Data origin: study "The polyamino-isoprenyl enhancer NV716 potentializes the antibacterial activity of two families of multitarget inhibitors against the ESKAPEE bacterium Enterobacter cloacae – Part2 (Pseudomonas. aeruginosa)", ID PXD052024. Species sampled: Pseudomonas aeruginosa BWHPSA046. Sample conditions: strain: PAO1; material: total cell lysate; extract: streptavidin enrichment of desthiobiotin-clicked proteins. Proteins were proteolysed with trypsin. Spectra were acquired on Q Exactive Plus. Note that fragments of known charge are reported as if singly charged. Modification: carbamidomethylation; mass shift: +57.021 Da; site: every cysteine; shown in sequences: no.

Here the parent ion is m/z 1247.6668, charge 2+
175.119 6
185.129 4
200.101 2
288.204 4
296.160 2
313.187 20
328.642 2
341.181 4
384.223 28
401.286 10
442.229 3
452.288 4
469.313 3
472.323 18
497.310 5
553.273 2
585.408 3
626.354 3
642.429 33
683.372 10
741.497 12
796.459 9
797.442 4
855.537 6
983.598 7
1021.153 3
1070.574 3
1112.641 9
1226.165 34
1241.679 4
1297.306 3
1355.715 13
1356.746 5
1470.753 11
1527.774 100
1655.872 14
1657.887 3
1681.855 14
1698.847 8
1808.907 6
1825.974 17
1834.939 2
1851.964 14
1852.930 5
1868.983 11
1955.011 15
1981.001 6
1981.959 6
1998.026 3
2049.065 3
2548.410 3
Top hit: ALQAIEGLK(carb)GDNEEQNVGIALLR 90%
Chemical formula: C106H180N32O37
Precursor mass error: +0.1 ppm
Source protein: Chaperonin GroEL (groEL, P30718)
Protein's organism: Pseudomonas aeruginosa
Observed mass: 2493.319 Da
Residues whose order the peaks leave open: A1-L2
Fragment matches:
  175.119 y1
  185.129 b2
  200.101 internal-QA
  288.204 y2
  296.160 b3-NH3
  313.187 b3
  384.223 b4
  401.286 y3
  442.229 internal-QAIE
  469.313 a5
  472.323 y4
  497.310 b5
  585.408 y5
  626.354 b6
  642.429 y6
  683.372 b7
  741.497 y7
  796.459 b8
  855.537 y8
  983.598 y9
  1112.641 y10
  1241.679 y11
  1355.715 y12
  1470.753 y13
  1527.774 y14
  1681.855 y15-NH3
  1851.964 y17-NH3
  1868.983 y17
  1981.001 y18-NH3
  1998.026 y18